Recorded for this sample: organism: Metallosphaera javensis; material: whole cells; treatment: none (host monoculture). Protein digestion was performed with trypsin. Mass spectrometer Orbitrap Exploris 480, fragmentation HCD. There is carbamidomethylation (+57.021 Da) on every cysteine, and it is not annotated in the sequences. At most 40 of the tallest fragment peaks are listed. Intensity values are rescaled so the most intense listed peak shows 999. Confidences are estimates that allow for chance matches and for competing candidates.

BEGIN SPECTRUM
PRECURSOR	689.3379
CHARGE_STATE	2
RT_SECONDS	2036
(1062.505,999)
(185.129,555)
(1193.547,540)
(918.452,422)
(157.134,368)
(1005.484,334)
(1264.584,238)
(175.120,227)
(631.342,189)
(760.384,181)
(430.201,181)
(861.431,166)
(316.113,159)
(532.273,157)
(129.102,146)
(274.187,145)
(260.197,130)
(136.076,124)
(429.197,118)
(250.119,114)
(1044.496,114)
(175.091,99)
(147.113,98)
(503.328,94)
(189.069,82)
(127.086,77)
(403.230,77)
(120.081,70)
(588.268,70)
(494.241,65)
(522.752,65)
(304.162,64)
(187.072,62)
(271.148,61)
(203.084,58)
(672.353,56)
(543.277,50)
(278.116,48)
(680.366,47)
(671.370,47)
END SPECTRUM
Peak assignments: 157.134 a2 | 175.091 internal AM-CO | 175.120 y1 | 185.129 b2 | 189.069 internal MG | 203.084 internal AM | 274.187 y2 | 403.230 y3 | 494.241 y9-H2O²⁺ | 522.752 y10-H2O²⁺ | 532.273 y4 | 588.268 y11-H2O²⁺ | 631.342 y5 | 760.384 y6 | 861.431 y7 | 918.452 y8 | 1005.484 y9 | 1044.496 y10-H2O | 1062.505 y10 | 1193.547 y11 | 1264.584 y12
Suggested sequence: IAMGSGTEVEEVR
Certainty: 99%
Molecular formula: C56H96N16O22S
Explained intensity: 75%
Backbone bonds with an ion: 12 of 12
Stretches of unproven order: none